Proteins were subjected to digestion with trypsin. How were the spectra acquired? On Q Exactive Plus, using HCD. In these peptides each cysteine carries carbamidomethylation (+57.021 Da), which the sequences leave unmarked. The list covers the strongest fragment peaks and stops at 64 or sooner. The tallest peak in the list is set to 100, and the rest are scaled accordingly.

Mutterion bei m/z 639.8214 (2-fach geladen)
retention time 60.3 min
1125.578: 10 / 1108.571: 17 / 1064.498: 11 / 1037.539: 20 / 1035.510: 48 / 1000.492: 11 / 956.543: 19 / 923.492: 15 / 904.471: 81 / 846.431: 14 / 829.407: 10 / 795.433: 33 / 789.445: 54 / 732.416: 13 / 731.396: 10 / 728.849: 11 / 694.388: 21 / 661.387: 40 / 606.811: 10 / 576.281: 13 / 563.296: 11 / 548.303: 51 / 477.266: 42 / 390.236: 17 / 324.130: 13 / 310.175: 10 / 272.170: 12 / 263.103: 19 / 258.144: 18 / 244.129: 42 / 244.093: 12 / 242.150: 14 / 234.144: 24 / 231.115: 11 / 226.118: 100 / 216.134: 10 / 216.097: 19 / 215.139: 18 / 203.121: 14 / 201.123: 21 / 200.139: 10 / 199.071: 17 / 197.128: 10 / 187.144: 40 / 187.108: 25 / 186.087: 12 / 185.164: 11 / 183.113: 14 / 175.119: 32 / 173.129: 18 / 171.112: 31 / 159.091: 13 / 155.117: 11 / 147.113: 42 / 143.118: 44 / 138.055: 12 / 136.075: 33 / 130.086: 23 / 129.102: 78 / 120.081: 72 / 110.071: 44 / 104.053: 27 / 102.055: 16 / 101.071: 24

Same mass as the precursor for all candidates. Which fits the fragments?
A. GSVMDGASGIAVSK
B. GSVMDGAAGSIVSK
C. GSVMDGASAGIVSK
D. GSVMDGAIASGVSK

D - GSVMDGAIASGVSK. Matches (b and y ions) = 8 for A, 8 for B, 8 for C and 10 for D.

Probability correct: 0.99
Fragment assignments: 104.053 is Imm-M; 129.102 is y1-H2O; 130.086 is y1-NH3; 147.113 is y1; 216.097 is internal ASG; 216.134 is a3; 226.118 is b3-H2O; 234.144 is y2; 242.150 is internal GAI; 244.093 is internal DGA; 244.129 is b3; 390.236 is y4; 477.266 is y5; 548.303 is y6; 661.387 is y7; 789.445 is y9; 904.471 is y10; 1035.510 is y11